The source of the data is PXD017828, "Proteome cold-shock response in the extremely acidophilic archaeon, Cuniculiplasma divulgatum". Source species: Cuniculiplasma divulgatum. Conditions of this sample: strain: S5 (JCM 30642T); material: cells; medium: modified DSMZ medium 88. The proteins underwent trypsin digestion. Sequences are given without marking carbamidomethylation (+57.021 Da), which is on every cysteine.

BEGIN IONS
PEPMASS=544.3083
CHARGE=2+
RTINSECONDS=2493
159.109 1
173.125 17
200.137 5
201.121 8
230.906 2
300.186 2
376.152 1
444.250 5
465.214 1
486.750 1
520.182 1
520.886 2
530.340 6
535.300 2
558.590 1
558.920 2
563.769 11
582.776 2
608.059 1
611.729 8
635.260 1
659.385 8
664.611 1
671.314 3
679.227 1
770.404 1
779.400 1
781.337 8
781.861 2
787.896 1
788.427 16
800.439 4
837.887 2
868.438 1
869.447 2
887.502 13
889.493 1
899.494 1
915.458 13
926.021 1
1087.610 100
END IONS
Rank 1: ISLDLENKR, 0.80
Interpreted peaks:
- 173.125: a2
- 201.121: b2
- 444.250: y7++
- 535.300: parent-H2O++
- 659.385: y5
- 887.502: y7
- 1087.610: parent